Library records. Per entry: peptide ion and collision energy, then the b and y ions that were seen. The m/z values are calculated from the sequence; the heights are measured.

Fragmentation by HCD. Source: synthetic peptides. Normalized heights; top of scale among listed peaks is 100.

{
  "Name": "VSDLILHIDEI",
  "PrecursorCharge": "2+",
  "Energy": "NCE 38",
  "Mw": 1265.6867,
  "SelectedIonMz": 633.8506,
  "peak_mz": [132.102,187.108,261.145,302.135,370.203,376.171,415.219,483.287,489.255,528.303,626.314,641.387,739.398,778.446,852.483,891.530,965.567,1006.557,1080.594,1135.599,1167.626],
  "RelativeIntensity": [38,60,4,100,7,4,23,5,4,13,85,6,29,12,15,5,7,7,10,4,15],
  "ann": ["y1","b2","y2","b3","y6^2","y3","b4","y8^2","y4","b5","y5","b6","y6","b7","y7","b8","y8","b9","y9","b10","y10"]
}

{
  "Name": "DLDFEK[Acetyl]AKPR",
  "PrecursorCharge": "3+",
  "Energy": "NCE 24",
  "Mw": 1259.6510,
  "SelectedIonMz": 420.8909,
  "peak_mz": [175.119,229.118,272.172,321.208,344.145,385.730,400.267,459.264,471.304,516.777,573.319,641.409,770.452],
  "RelativeIntensity": [1,8,8,4,2,8,3,26,6,100,2,4,4],
  "ann": ["y1","b2","y2","y5^2","b3","y6^2","y3","y7^2","y4","y8^2","y9^2","y5","y6"]
}

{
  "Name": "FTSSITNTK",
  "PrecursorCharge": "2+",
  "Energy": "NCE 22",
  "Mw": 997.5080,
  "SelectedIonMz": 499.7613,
  "peak_mz": [248.160,249.123,362.203,375.703,423.187,426.227,463.251,576.335,663.367,750.399,851.447],
  "RelativeIntensity": [1,46,2,3,1,3,12,8,14,100,16],
  "ann": ["y2","b2","y3","y7^2","b4","y8^2","y4","y5","y6","y7","y8"]
}

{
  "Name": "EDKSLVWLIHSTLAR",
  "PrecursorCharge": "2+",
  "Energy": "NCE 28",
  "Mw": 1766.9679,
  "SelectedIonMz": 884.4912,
  "peak_mz": [460.204,547.320,573.288,672.356,684.379,698.409,762.456,797.463,819.970,858.436,910.547,971.520,1084.604,1096.626,1195.695,1221.663,1308.779,1395.811],
  "RelativeIntensity": [6,19,12,25,44,12,38,44,12,12,44,12,12,100,38,6,12,19],
  "ann": ["b4","y5","b5","b6","y6","y12^2","y13^2","y7","y14^2","b7","y8","b8","b9","y9","y10","b10","y11","y12"]
}

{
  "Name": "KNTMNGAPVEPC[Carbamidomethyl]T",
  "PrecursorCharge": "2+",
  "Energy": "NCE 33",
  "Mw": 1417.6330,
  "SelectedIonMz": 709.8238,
  "peak_mz": [120.066,280.096,344.193,377.149,407.697,475.233,506.192,589.276,646.298,702.313,717.335,814.388,913.456,1042.499],
  "RelativeIntensity": [10,34,2,100,2,2,2,3,4,7,21,2,8,22],
  "ann": ["y1","y2","b3","y3","b8^2","b4","y4","b5","b6","y6","b7","b8","b9","b10"]
}